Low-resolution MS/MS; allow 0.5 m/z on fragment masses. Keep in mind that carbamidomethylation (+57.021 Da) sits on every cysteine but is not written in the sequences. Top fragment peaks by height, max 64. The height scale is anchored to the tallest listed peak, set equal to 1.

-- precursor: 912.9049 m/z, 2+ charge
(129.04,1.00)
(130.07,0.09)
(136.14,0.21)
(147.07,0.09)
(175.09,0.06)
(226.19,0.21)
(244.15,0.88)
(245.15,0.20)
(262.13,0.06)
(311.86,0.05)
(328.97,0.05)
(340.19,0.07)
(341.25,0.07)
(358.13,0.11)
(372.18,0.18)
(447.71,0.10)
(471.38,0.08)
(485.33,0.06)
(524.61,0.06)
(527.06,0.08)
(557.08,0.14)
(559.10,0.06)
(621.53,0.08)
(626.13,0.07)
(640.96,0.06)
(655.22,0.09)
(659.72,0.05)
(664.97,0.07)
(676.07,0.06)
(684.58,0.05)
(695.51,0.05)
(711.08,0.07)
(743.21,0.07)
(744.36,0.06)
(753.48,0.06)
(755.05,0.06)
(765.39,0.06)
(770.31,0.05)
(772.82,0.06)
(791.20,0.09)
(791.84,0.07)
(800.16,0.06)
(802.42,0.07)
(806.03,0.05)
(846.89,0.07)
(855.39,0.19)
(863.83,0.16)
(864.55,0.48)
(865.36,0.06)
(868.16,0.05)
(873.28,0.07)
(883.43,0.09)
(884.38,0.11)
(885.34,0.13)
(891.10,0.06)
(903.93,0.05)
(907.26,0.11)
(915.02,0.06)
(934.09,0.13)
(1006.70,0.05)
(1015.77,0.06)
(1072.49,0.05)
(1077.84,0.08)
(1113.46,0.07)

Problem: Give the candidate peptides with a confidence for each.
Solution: KNDIS[+79.9663]DNDNDELKPK, probability 99%

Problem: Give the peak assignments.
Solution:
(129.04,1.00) [y1-H2O]
(130.07,0.09) [n/a]
(136.14,0.21) [n/a]
(147.07,0.09) [y1]
(175.09,0.06) [n/a]
(226.19,0.21) [y2-H2O or b2-NH3]
(244.15,0.88) [y2]
(245.15,0.20) [n/a]
(262.13,0.06) [n/a]
(311.86,0.05) [n/a]
(328.97,0.05) [n/a]
(340.19,0.07) [b3-H2O]
(341.25,0.07) [b3-NH3]
(358.13,0.11) [b3]
(372.18,0.18) [y3]
(447.71,0.10) [n/a]
(471.38,0.08) [n/a]
(485.33,0.06) [y4]
(524.61,0.06) [n/a]
(527.06,0.08) [n/a]
(557.08,0.14) [n/a]
(559.10,0.06) [n/a]
(621.53,0.08) [n/a]
(626.13,0.07) [n/a]
(640.96,0.06) [n/a]
(655.22,0.09) [b6-H3PO4]
(659.72,0.05) [n/a]
(664.97,0.07) [n/a]
(676.07,0.06) [n/a]
(684.58,0.05) [n/a]
(695.51,0.05) [n/a]
(711.08,0.07) [n/a]
(743.21,0.07) [n/a]
(744.36,0.06) [n/a]
(753.48,0.06) [n/a]
(755.05,0.06) [n/a]
(765.39,0.06) [n/a]
(770.31,0.05) [n/a]
(772.82,0.06) [n/a]
(791.20,0.09) [n/a]
(791.84,0.07) [n/a]
(800.16,0.06) [n/a]
(802.42,0.07) [n/a]
(806.03,0.05) [n/a]
(846.89,0.07) [n/a]
(855.39,0.19) [n/a]
(863.83,0.16) [precursor-H3PO4 2+]
(864.55,0.48) [n/a]
(865.36,0.06) [n/a]
(868.16,0.05) [n/a]
(873.28,0.07) [n/a]
(883.43,0.09) [n/a]
(884.38,0.11) [b8-H3PO4]
(885.34,0.13) [n/a]
(891.10,0.06) [n/a]
(903.93,0.05) [precursor-H2O 2+]
(907.26,0.11) [n/a]
(915.02,0.06) [n/a]
(934.09,0.13) [n/a]
(1006.70,0.05) [n/a]
(1015.77,0.06) [n/a]
(1072.49,0.05) [y9]
(1077.84,0.08) [n/a]
(1113.46,0.07) [b10-H3PO4]

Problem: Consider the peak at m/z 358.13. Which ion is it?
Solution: The peak at m/z 358.13 is b3: the first 3 residues (KND), charge 1+.

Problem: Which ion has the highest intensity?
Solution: The peak at m/z 129.04 belongs to y1-H2O, i.e. the last residue (K), charge 1+ after loss of water.

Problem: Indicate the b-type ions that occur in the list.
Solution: b3.